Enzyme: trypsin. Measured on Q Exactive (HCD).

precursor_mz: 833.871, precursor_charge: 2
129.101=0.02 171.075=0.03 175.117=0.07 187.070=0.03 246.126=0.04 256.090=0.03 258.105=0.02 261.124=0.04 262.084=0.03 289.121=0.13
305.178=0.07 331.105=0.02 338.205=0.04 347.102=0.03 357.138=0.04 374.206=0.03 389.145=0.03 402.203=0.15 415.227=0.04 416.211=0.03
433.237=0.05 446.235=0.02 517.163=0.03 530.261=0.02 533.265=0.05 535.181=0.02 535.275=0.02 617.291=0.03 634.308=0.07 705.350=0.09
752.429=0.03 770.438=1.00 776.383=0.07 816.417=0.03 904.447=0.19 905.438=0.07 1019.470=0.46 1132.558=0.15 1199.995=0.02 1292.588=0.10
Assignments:
- 175.117: y1
- 187.070: b2
- 256.090: b3-H2O
- 262.084: int TC[Carbamidomethyl]
- 357.138: b4-H2O
- 389.145: int C[Carbamidomethyl]ID
- 446.235: y4
- 517.163: b5-H2O
- 533.265: y5
- 535.181: b5
- 617.291: y6-NH3
- 634.308: y6
- 705.350: y7
- 776.383: y8
- 904.447: y10
- 1019.470: y11
- 1132.558: y12
- 1292.588: y13
Matches:
1. ADSTC[Carbamidomethyl]IDAGAATSAAER, confident
Molecular formula: C64H107N21O29S | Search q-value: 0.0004